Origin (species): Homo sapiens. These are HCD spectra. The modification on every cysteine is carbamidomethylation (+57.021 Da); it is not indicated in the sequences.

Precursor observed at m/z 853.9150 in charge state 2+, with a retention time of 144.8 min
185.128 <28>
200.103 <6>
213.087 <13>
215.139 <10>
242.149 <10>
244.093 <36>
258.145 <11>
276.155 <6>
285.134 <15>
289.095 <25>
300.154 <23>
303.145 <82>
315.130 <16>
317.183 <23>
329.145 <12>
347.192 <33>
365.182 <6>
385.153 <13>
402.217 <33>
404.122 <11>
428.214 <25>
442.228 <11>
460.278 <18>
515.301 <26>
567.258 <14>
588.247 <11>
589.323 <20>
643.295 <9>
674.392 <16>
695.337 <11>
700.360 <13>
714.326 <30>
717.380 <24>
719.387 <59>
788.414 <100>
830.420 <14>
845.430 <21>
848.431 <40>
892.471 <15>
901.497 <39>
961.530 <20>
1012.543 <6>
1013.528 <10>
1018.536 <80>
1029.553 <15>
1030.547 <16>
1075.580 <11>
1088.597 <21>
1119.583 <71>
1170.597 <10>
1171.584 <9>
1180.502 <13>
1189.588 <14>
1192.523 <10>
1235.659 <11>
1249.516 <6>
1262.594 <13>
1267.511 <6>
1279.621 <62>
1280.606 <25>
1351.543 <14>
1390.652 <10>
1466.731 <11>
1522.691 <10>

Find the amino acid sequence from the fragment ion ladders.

From precursor m/z 853.9150 and charge 2+, the neutral mass comes to 1705.815 Da.

For the y series, read from the C-terminus and start from water plus a proton (19.018):
y2 303.145: +284.127 = a gap consistent with F + H
y3 402.217: +99.072 = V
y4 515.301: +113.084 = L/I
y6 719.387: +204.086 = a gap consistent with F + G
y7 848.431: +129.044 = perhaps E
y8 961.530: +113.099 = L/I
y9 1018.536: +57.006 = G
y10 1119.583: +101.047 = T
y11 1279.621: +160.038 = C(+57.02)
y13 1522.691: +243.070 = a gap consistent with D + Q, or E + N
Gap from the last y ion to MH+: 184.13 = a gap consistent with A + L/I

b-ion ladder, read starting at the N-terminus, from a single proton (1.007):
b2 185.128: +184.121 = a gap consistent with A + L/I
b3 300.154: +115.026 = D
b4 428.214: +128.060 = Q
b5 588.247: +160.033 = C(+57.02)
b ion 1192.523: +604.276 = residues not identified by this step

Putting the steps together: [gap 184.121]DQCTGL[gap 129.044][gap 204.086]LV[gap 284.127]. This is not a full sequence. Read L as L or I.

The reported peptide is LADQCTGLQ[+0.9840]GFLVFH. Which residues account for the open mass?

- LA: calculated 184.121, observed 184.121
- Q[+0.9840]: calculated 129.043, observed 129.044
- GF: calculated 204.090, observed 204.086
- FH: calculated 284.127, observed 284.127
Calculated mass 1705.813 Da; observed 1705.815 Da.

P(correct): 99%
Fragment assignments: 185.13 b(2), 244.09 int DQ, 285.13 y(2)-H2O, 289.10 int QC, 300.15 b(3), 303.15 y(2), 315.13 int ADQ, 402.22 y(3), 404.12 int DQC, 428.21 b(4), 515.30 y(4), 588.25 b(5), 695.34 y(12)-H2O(2+), 719.39 y(6), 848.43 y(7), 961.53 y(8), 1018.54 y(9), 1119.58 y(10), 1192.52 b(11), 1262.59 y(11)-NH3, 1279.62 y(11), 1390.65 y(12)-NH3, 1522.69 y(13)